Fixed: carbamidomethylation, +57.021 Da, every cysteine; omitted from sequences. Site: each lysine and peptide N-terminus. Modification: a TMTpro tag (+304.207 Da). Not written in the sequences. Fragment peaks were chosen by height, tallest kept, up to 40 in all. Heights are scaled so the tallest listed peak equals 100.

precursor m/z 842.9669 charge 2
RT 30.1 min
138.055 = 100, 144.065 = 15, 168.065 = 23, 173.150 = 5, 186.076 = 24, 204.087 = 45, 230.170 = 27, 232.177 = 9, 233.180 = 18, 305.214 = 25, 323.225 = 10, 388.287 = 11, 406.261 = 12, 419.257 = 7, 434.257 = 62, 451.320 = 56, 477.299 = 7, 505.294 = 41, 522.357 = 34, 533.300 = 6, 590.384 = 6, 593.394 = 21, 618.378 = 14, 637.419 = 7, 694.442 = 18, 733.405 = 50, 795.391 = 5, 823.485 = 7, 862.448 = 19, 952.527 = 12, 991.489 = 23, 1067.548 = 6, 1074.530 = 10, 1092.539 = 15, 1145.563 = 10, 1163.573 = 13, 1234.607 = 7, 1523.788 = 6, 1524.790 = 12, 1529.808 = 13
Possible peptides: {"EALDEETAAK": "very high, 99%"}
Mods: only the fixed ones; Elemental formula: C60[13C]14H123N13[15N]4O26; Protein match: Rab GTPase-binding effector protein 2 (Rabep2, Q62835); Organism: Rattus norvegicus; Measured neutral mass: 1683.919 Da
Peak annotations: 451.320 (y1 +K), 522.357 (y2 +A), 593.394 (y3 +A), 694.442 (y4 +T), 823.485 (y5 +E), 952.527 (y6 +E), 1067.548 (y7 +D), 434.257 (b1 +E), 505.294 (b2 +A), 618.378 (b3 +L), 733.405 (b4 +D), 862.448 (b5 +E), 991.489 (b6 +E), 1092.539 (b7 +T), 1163.573 (b8 +A), 1234.607 (b9 +A), 1074.530 (b7-H2O), 1145.563 (b8-H2O), 406.261 (a1), 477.299 (a2), 590.384 (a3), 305.214 (whole tag)

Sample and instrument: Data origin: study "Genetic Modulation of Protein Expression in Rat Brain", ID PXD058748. Species of origin: Rattus norvegicus. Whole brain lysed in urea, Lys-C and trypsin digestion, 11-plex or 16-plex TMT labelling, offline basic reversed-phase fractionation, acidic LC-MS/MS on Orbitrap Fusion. Recorded for this sample: material: whole brain. Protease: trypsin. Spectra from Orbitrap Fusion, fragmentation method HCD.